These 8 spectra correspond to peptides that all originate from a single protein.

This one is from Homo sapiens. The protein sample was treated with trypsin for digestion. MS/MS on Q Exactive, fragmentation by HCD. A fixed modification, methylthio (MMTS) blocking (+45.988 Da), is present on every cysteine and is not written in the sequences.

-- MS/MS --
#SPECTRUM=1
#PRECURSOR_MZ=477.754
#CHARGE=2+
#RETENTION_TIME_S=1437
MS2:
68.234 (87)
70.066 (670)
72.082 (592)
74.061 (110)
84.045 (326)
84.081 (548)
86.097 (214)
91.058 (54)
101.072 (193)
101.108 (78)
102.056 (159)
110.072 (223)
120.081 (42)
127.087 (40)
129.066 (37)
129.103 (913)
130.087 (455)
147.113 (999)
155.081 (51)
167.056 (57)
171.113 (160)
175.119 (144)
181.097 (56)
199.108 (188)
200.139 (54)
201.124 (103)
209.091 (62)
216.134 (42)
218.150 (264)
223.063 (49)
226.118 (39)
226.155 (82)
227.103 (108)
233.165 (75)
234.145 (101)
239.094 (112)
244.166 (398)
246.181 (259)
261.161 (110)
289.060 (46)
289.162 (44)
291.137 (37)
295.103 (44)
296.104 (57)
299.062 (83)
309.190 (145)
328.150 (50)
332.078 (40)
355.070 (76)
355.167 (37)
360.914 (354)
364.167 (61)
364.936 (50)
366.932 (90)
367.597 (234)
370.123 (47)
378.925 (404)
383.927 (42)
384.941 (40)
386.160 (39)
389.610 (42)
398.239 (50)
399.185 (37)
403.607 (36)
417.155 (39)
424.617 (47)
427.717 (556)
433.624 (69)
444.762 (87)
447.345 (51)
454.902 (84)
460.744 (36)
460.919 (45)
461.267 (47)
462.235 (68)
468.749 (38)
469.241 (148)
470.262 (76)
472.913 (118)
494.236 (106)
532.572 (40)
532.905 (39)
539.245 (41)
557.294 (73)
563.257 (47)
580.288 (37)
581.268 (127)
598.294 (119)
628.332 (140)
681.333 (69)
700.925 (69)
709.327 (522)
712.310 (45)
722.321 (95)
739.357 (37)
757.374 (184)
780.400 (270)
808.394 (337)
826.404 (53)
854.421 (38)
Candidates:
1) [Gln->pyro-Glu]-QPERSQVK | near certain, 99%
Identified fragments:
70.066	Imm-P
72.082	Imm-V
84.045	a1
84.081	Imm-K-NH3
101.072	Imm-Q
101.108	Imm-K
102.056	Imm-E
129.103	y1-H2O
130.087	y1-NH3
147.113	y1
181.097	a2
209.091	b2
246.181	y2
291.137	b5^2
309.190	y5^2
355.167	b6^2
461.267	y4
468.749	p-H2O^2
469.241	p-NH3^2
494.236	b4
563.257	b5-H2O
581.268	b5
598.294	int. PERSQ
681.333	a6
709.327	b6
780.400	a7
808.394	b7
Looks chimeric with: TPEASPEPK [z=2] - b2 199.108, y2 244.166, b3 328.150, b4 399.185, y4 470.262, y5 557.294, y6 628.332, b7 712.310, y7 757.374, y8 854.421

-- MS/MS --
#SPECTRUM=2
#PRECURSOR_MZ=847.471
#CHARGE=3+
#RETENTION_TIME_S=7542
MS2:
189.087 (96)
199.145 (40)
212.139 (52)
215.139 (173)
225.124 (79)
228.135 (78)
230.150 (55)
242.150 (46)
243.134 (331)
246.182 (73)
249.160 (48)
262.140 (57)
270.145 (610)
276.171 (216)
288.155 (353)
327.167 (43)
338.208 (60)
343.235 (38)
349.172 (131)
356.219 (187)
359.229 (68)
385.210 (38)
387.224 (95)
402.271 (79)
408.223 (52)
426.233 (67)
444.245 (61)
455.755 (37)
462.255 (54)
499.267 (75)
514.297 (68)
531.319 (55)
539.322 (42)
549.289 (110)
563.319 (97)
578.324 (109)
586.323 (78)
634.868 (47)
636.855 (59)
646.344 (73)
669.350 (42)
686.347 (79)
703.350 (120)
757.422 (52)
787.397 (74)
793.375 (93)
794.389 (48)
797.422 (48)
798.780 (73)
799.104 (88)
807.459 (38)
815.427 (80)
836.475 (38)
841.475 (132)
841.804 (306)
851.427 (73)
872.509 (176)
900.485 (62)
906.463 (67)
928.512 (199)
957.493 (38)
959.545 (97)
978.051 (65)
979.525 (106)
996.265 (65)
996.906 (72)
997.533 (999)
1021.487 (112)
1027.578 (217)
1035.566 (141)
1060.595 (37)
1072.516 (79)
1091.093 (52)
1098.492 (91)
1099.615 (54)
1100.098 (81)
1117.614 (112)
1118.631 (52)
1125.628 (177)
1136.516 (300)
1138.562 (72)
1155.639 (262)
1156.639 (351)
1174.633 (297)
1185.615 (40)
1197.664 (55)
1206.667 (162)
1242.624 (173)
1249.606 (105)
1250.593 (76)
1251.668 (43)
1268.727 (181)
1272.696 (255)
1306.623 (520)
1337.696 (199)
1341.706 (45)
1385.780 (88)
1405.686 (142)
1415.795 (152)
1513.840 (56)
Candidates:
1) KTLQDQTLVQIFKPLTHSLSDK | near certain, 99%
Identified fragments:
212.139	b2-H2O
215.139	int. TL
228.135	int. VQ
230.150	b2
242.150	int. LQ
262.140	y2
270.145	int. SLS-H2O
276.171	int. FK
288.155	int. SLS
343.235	b3
349.172	y3
408.223	b7^2
444.245	y4-H2O
455.755	b8-H2O^2
462.255	y4
499.267	y9^2
514.297	b9^2
549.289	y5
563.319	y10^2
578.324	b10^2
586.323	b5
634.868	b11^2
636.855	y11^2
686.347	y6
757.422	y13^2
787.397	y7
797.422	b7-H2O
815.427	b7
841.475	p-H2O^3
841.804	p-NH3^3
900.485	y8
928.512	b8
978.051	y17^2
979.525	y9-H2O
997.533	y9
1027.578	b9
1035.566	y18^2
1091.093	y19-NH3^2
1125.628	y10
1155.639	b10
1156.639	b10 M+1
1197.664	b21^2
1206.667	y21^2
1268.727	b11
1272.696	y11
1385.780	y12
1415.795	b12
1513.840	y13

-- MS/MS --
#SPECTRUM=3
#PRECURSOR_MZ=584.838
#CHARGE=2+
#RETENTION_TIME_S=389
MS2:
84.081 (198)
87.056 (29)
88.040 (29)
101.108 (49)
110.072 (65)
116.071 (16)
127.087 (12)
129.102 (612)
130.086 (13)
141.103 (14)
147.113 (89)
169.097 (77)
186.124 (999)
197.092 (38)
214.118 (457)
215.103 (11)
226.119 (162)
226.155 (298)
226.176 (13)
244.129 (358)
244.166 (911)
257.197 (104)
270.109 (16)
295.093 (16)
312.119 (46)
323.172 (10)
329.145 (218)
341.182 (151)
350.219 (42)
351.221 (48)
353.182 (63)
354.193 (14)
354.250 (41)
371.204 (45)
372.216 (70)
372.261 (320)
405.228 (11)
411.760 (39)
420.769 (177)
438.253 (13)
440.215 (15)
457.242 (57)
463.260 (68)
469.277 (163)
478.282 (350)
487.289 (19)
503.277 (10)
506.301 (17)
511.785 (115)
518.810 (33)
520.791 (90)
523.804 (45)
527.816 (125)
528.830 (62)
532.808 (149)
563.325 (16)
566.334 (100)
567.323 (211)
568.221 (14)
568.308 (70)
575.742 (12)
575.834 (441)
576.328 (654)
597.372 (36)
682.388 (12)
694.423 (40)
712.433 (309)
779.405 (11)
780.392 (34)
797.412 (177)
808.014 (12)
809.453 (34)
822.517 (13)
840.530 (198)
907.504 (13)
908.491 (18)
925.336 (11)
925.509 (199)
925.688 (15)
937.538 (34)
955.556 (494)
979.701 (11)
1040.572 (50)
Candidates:
1) NVDKKPDKPK | near certain, 99%
Identified fragments:
84.081	Imm-K-NH3
87.056	a1
88.040	Imm-D
101.108	Imm-K
129.102	y1-H2O
130.086	y1-NH3
147.113	y1
186.124	a2
197.092	b2-NH3
214.118	b2
215.103	int. VD
226.155	y2-H2O
244.129	int. DK
244.166	y2
257.197	int. KK
312.119	b3-NH3
329.145	b3
341.182	int. KPD
354.250	y3-H2O
372.261	y3
411.760	y7-H2O^2
420.769	y7^2
440.215	b4-NH3
457.242	b4
463.260	b8^2
469.277	y4-H2O
478.282	y8^2
487.289	y4
511.785	b9^2
518.810	y9-H2O^2
527.816	y9^2
566.334	y5-H2O
567.323	b5-H2O
568.308	b5-NH3
575.834	p-H2O^2
576.328	p-NH3^2
682.388	b6
694.423	y6-H2O
712.433	y6
779.405	b7-H2O
780.392	b7-NH3
797.412	b7
822.517	y7-H2O
840.530	y7
907.504	b8-H2O
908.491	b8-NH3
925.509	b8
937.538	y8-H2O
955.556	y8

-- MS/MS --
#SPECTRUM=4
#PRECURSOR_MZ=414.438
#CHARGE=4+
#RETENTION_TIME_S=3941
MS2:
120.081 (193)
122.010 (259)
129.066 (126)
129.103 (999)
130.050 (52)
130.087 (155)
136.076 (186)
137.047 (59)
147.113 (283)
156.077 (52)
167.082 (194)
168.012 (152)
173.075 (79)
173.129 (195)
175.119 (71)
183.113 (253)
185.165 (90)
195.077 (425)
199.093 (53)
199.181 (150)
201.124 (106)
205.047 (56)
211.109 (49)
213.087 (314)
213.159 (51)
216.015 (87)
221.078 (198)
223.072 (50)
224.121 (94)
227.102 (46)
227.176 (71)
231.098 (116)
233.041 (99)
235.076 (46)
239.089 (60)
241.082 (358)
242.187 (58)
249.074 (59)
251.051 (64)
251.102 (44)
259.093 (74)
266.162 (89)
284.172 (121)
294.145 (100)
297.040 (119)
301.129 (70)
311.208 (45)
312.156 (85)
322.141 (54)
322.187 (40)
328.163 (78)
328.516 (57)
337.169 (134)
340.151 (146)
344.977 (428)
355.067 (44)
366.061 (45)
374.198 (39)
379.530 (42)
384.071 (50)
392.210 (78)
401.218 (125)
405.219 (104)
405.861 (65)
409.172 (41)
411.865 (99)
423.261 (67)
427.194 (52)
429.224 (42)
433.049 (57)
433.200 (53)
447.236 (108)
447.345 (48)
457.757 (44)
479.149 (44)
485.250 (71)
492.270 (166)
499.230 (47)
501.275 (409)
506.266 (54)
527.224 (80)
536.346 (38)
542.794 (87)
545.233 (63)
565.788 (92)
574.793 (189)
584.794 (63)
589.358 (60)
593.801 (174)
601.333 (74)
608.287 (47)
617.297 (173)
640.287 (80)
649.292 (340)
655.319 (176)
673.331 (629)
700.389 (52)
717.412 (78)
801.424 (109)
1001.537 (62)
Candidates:
1) EEVCM[Oxidation]SLKPEYHK | near certain, 99%
Identified fragments:
129.103	y1-H2O
130.087	y1-NH3
136.076	Imm-Y
147.113	y1
224.121	y3^2
231.098	a2
241.082	b2-H2O
259.093	b2
266.162	y2-H2O
284.172	y2
328.163	y5-H2O^2
337.169	y5^2
340.151	b3-H2O
366.061	int. CM[Oxidation]S-H2O
384.071	int. CM[Oxidation]S
392.210	y6-H2O^2
401.218	y6^2
429.224	y3-H2O
433.200	y10^3
447.236	y3
457.757	y7^2
492.270	y8-H2O^2
501.275	y8^2
527.224	int. PEYH
542.794	y9-CH4SO^2
565.788	y9-H2O^2
574.793	y9^2
640.287	y10-H2O^2
649.292	y10^2
655.319	y5-H2O
673.331	y5
801.424	y6
1001.537	y8

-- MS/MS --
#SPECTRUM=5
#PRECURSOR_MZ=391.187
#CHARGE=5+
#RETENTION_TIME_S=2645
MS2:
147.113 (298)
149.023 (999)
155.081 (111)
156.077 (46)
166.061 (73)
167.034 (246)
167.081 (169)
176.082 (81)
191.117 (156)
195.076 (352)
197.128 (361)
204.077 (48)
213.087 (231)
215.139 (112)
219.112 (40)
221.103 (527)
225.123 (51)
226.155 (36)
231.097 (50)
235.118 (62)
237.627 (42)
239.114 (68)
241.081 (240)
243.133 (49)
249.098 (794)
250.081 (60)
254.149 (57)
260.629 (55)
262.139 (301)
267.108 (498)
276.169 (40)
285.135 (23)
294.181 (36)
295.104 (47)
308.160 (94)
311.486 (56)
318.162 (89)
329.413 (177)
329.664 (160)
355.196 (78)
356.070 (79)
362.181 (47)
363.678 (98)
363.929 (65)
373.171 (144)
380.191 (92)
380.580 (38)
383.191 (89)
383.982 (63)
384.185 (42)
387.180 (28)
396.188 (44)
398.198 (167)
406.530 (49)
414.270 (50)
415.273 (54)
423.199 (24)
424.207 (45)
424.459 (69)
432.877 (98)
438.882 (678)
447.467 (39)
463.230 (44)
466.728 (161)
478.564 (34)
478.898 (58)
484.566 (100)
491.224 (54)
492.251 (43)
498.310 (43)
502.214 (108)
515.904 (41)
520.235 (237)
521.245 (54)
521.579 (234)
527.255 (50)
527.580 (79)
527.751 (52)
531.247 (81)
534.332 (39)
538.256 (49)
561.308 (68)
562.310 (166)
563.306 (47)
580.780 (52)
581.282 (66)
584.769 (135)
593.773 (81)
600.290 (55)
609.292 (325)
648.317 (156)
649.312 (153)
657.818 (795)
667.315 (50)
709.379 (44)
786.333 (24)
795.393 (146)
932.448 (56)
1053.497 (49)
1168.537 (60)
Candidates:
1) EELEHPGVEHFKEEDK | near certain, 99%
Identified fragments:
147.113	y1
231.097	a2
241.081	b2-H2O
254.149	int. PGV
262.139	y2
311.486	y7^3
362.181	int. LEH-H2O
373.171	y3-H2O
380.191	int. LEH
383.191	int. PGVE
398.198	y6^2
406.530	y10^3
423.199	int. GVEH
438.882	y11^3
466.728	y7^2
484.566	y12^3
502.214	y4-H2O
521.245	b13^3
527.580	y13^3
531.247	y8^2
580.780	y9^2
581.282	y9^2 M+1
600.290	y10-H2O^2
609.292	y10^2
648.317	y5
649.312	y11-NH3^2
657.818	y11^2
667.315	int. PGVEHF
795.393	y6
932.448	y7

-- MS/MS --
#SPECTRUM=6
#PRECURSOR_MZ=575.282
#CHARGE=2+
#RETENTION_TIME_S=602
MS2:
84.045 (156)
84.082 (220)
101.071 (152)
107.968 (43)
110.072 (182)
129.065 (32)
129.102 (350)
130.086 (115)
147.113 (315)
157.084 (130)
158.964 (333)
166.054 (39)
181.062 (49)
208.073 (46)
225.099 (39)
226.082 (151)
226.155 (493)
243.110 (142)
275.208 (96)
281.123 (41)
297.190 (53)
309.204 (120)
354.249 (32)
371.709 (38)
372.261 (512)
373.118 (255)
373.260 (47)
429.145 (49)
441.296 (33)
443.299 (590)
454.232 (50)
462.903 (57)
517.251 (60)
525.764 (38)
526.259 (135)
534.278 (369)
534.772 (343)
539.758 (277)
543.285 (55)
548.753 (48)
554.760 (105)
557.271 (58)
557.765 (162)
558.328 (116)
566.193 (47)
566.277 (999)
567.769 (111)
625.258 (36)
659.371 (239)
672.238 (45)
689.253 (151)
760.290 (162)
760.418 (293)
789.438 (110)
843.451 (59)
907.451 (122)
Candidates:
1) QNM[Oxidation]TTDAPKK | near certain, 99%
Identified fragments:
84.045	Imm-Q-NH3
84.082	Imm-K-NH3
101.071	a1
129.102	y1-H2O
130.086	y1-NH3
147.113	y1
225.099	b2-H2O
226.082	b2-NH3
226.155	int. PK
243.110	b2
275.208	y2
297.190	int. APK
354.249	y3-H2O
371.709	y7-H2O^2
372.261	y3
373.118	b3-NH3
443.299	y4
454.232	y8^2
543.285	p-CH4SO^2
558.328	y5
566.277	p-H2O^2
659.371	y6
689.253	b6-H2O
760.290	b7-H2O
760.418	y7
907.451	y8

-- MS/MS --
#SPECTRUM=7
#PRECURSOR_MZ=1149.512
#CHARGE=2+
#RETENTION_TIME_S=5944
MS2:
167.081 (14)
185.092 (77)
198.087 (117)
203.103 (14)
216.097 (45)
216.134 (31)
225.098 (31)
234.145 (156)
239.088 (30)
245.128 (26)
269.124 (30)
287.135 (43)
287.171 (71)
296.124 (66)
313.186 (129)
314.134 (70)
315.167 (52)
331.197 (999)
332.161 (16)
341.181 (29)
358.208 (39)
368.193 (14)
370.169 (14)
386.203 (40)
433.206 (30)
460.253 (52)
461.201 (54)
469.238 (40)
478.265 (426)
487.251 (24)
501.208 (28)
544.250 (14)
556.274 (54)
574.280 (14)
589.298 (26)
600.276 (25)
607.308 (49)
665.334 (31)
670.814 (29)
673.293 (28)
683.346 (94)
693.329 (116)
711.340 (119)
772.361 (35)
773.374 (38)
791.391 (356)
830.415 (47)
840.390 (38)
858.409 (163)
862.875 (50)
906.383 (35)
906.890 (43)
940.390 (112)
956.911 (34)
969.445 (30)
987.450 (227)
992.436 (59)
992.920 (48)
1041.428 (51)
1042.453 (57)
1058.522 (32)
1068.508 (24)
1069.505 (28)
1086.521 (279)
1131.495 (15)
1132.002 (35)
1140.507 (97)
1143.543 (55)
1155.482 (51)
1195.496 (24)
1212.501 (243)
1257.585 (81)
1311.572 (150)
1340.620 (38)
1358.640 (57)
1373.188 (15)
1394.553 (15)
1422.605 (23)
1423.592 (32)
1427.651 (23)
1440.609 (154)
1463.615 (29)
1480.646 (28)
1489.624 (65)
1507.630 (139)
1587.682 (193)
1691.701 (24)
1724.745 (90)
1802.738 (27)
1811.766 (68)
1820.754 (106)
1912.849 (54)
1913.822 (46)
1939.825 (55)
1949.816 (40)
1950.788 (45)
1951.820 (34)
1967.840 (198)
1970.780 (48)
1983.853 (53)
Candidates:
1) GSAVATSHFEVGNTCPSEFPSK | near certain, 99%
Identified fragments:
167.081	int. PS-H2O
185.092	int. PS
198.087	b3-H2O
216.097	b3
216.134	y2-H2O
225.098	int. SH
234.145	y2
245.128	int. FP
287.171	a4
296.124	int. PSE-H2O
313.186	y3-H2O
314.134	int. PSE
315.167	b4
331.197	y3
332.161	int. FPS
358.208	a5
368.193	b5-H2O
386.203	b5
433.206	int. FEVG
460.253	y4-H2O
461.201	int. PSEF
469.238	b6-H2O
478.265	y4
487.251	b6
501.208	int. SHFE
556.274	b7-H2O
574.280	b7
589.298	y5-H2O
607.308	y5
670.814	b14-H2O^2
683.346	a8
693.329	b8-H2O
711.340	b8
773.374	y7-H2O
791.391	y7
830.415	a9
840.390	b9-H2O
858.409	b9
862.875	y15^2
906.383	y16^2
906.890	y16^2 M+1
940.390	y8
956.911	y17^2
969.445	b10-H2O
987.450	b10
992.436	y18^2
1041.428	y9
1058.522	a11
1068.508	b11-H2O
1069.505	b11-H2O M+1
1086.521	b11
1140.507	p-H2O^2
1143.543	b12
1155.482	y10
1212.501	y11
1257.585	b13
1311.572	y12
1340.620	b14-H2O
1358.640	b14
1422.605	y13-H2O
1423.592	y13-NH3
1440.609	y13
1489.624	b15-H2O
1507.630	b15
1587.682	y14
1691.701	b17
1724.745	y15
1802.738	b18-H2O
1811.766	y16
1820.754	b18
1939.825	a19
1949.816	b19-H2O
1950.788	b19-NH3
1967.840	b19
1983.853	y18

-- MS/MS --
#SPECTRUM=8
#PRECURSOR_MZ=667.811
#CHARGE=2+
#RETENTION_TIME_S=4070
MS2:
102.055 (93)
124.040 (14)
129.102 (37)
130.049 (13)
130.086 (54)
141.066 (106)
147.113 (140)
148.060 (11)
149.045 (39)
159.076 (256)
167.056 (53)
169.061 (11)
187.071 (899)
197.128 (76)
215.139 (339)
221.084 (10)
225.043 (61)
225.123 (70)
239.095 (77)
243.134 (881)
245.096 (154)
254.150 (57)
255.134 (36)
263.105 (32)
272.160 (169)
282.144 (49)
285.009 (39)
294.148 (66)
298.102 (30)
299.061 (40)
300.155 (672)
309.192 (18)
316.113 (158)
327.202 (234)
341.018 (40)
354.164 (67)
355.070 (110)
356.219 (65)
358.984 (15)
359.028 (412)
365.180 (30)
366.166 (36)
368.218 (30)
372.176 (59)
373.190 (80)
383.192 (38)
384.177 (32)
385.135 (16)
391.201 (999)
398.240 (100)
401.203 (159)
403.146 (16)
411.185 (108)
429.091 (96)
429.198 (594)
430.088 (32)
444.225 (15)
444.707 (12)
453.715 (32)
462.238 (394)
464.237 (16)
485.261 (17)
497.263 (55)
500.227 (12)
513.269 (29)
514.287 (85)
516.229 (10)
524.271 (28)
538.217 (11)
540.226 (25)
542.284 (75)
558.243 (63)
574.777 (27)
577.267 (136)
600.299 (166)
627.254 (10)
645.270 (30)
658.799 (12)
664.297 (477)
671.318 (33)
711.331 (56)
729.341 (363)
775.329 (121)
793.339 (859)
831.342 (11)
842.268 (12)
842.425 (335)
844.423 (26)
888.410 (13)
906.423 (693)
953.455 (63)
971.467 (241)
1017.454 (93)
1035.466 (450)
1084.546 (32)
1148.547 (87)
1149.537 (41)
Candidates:
1) GEIEIESDAPM[Oxidation]K | near certain, 99%
Identified fragments:
102.055	Imm-E
129.102	y1-H2O
130.086	y1-NH3
147.113	y1
159.076	a2
169.061	b2-H2O
187.071	b2
215.139	int. EI-CO
225.123	int. EI-H2O
243.134	int. EI
245.096	int. PM[Oxidation]
272.160	a3
282.144	b3-H2O
294.148	y2
300.155	b3
327.202	y3-CH4SO
354.164	int. EIE-H2O
356.219	int. IEI
372.176	int. EIE
373.190	y3-H2O
391.201	y3
398.240	y4-CH4SO
401.203	a4
403.146	int. ESDA
411.185	b4-H2O
429.198	b4
444.225	y4-H2O
444.707	y8-H2O^2
453.715	y8^2
462.238	y4
485.261	int. EIEI
513.269	y5-CH4SO
514.287	a5
524.271	b5-H2O
542.284	b5
574.777	y10^2
577.267	y5
600.299	y6-CH4SO
658.799	p-H2O^2
664.297	y6
671.318	b6
729.341	y7-CH4SO
775.329	y7-H2O
793.339	y7
842.425	y8-CH4SO
888.410	y8-H2O
906.423	y8
971.467	y9-CH4SO
1017.454	y9-H2O
1035.466	y9
1084.546	y10-CH4SO
1148.547	y10

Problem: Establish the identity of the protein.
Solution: PHD finger protein 3 (PHF3, Q92576).